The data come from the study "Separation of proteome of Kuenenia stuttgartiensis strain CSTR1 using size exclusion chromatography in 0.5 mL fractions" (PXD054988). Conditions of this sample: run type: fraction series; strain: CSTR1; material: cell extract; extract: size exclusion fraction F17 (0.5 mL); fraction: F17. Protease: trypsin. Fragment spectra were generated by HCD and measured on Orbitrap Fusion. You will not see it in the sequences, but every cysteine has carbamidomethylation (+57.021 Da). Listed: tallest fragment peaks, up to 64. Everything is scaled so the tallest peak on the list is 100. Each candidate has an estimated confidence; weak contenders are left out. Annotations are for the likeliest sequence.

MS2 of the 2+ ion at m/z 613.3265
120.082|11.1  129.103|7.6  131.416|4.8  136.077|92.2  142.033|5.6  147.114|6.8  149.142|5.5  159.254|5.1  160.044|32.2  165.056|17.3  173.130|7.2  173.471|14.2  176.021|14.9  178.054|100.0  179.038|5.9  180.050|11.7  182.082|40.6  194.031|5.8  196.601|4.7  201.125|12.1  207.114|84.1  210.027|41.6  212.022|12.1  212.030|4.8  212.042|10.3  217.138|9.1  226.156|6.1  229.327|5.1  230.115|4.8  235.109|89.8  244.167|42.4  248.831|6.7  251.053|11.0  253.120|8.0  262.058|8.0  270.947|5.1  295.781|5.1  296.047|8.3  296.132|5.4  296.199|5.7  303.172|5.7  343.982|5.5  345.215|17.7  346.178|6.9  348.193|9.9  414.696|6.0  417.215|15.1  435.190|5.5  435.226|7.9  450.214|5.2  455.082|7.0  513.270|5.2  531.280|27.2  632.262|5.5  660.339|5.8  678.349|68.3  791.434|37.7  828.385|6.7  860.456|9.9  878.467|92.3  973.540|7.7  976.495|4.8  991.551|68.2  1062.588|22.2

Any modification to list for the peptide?
The answer is no.

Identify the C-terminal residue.
K (lysine).

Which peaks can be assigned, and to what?
* 120.082 = imm(F)
* 129.103 = y1-H2O
* 136.077 = imm(Y)
* 147.114 = y1
* 173.130 = internal LS-CO
* 201.125 = internal LS
* 207.114 = a2
* 226.156 = y2-H2O
* 235.109 = b2
* 244.167 = y2
* 345.215 = y3
* 348.193 = b3
* 417.215 = b4-H2O
* 435.190 = internal FGET
* 435.226 = b4
* 513.270 = y5-H2O
* 531.280 = y5
* 660.339 = y6-H2O
* 678.349 = y6
* 791.434 = y7
* 860.456 = y8-H2O
* 878.467 = y8
* 973.540 = y9-H2O
* 991.551 = y9
* 1062.588 = y10

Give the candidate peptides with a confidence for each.
YALSLFGETPK, firm

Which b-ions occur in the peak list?
b2, b3 and b4.

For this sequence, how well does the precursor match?
The m/z calculates to 613.3268, so the error is -0.5 ppm.

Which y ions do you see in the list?
y1, y2, y3, y5, y6, y7, y8, y9 and y10.

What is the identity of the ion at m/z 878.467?
It is y8 at m/z 878.467: the last 8 residues (SLFGETPK), charge 1+.